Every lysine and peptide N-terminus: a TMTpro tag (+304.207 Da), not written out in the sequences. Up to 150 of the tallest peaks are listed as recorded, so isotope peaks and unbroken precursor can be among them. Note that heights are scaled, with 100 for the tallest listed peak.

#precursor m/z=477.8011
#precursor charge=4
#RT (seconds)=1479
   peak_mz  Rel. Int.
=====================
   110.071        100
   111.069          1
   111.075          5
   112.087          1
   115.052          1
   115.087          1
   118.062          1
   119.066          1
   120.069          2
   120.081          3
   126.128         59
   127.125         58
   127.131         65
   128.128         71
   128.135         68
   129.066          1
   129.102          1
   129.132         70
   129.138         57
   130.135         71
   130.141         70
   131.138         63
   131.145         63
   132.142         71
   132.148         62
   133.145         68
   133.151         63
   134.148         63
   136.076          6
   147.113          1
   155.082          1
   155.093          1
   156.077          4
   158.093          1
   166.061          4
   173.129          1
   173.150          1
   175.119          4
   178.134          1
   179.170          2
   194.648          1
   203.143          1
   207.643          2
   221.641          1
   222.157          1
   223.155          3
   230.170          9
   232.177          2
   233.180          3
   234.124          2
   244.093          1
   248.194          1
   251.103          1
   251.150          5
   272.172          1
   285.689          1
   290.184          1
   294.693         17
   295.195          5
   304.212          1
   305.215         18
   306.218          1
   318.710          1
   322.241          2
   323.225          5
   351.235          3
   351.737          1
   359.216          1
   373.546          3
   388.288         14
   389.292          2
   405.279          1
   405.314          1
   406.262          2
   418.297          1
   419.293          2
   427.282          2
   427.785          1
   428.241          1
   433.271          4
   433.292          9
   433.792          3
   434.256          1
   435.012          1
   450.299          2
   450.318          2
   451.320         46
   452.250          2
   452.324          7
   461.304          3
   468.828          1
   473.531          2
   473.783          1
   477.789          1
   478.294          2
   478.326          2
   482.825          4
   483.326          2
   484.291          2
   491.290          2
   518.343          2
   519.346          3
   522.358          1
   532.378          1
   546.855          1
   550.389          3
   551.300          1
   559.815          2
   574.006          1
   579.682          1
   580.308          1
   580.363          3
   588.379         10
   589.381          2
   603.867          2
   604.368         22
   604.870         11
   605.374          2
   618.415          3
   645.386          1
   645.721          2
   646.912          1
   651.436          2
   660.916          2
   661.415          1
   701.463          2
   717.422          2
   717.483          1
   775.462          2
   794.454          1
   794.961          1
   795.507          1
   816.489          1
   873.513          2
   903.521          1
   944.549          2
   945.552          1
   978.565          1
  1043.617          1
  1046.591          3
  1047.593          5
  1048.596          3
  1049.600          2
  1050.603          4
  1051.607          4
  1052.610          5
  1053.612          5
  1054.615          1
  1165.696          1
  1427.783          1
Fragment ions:
* 451.320 = y1
* 588.379 = y2
* 294.693 = y2++
* 701.463 = y3
* 351.235 = y3++
* 816.489 = y4
* 873.513 = y5
* 944.549 = y6
* 1043.617 = y7
* 433.271 = b1
* 433.292 = b2++
* 482.825 = b3++
* 518.343 = b4++
* 546.855 = b5++
* 604.368 = b6++
* 660.916 = b7++
* 405.279 = a1
* 129.066 = internal AG
* 223.155 = internal LH-CO
* 244.093 = internal AGD
* 251.150 = internal LH
* 532.378 = internal KV
* 110.071 = immonium H
* 305.215 = tag ion
* 126.128 = reporter ion
* 127.125 = reporter ion
* 127.131 = reporter ion
* 128.128 = reporter ion
* 128.135 = reporter ion
* 129.132 = reporter ion
* 129.138 = reporter ion
* 130.135 = reporter ion
* 130.141 = reporter ion
* 131.138 = reporter ion
* 131.145 = reporter ion
* 132.142 = reporter ion
* 132.148 = reporter ion
* 133.145 = reporter ion
* 133.151 = reporter ion
* 134.148 = reporter ion
* 111.075 = immonium H isotope
* 295.195 = y2++ isotope
* 306.218 = tag ion isotope
* 351.737 = y3++ isotope
* 433.792 = b2++ isotope
* 452.324 = y1 isotope
* 483.326 = b3++ isotope
* 589.381 = y2 isotope
* 604.870 = b6++ isotope
* 605.374 = b6++ 2nd isotope
* 661.415 = b7++ isotope
* 945.552 = y6 isotope
Putative IDs:
  QKVAGDLHK (prob. 0.99)
PTMs: only the fixed ones | Formula: C67[13C]21H149N17[15N]6O22 | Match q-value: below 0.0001 | Protein: Kinectin (KTN1, Q86UP2) | Measured neutral mass: 1907.175 Da | Order not shown by the fragments: none

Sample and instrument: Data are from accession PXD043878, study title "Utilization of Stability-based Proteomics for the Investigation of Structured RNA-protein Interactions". Source species: Homo sapiens. Experimental condition: strain: LNCaP; material: nuclear lysate. Enzymatic digestion was performed using trypsin. The instrument in this experiment was Orbitrap Exploris 480; ions were fragmented by HCD.